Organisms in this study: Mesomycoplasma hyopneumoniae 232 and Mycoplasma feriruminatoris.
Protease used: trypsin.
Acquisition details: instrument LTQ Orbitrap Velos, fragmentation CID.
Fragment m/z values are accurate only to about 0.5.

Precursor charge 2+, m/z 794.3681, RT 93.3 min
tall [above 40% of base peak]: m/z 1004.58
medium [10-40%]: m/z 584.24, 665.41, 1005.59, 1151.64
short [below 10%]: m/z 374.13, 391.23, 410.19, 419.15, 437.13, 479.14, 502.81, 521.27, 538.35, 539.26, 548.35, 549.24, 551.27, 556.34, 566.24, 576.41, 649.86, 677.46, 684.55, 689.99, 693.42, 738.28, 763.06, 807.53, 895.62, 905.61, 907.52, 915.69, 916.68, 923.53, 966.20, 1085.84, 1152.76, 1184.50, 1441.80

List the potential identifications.
DSSFFPEINFEQK
Conf.: very high, 99%

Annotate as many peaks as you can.
419.15  b4-H2O
437.13  b4
502.81  y8++
551.27  y4
556.34  a5
566.24  b5-H2O
576.41  y9++
584.24  b5
649.86  y10++
665.41  y5
684.55  y11-H2O++
905.61  b8-H2O
907.52  y7
923.53  b8
1004.58  y8
1005.59  y8 13C
1151.64  y9
1152.76  y9 13C
1184.50  b10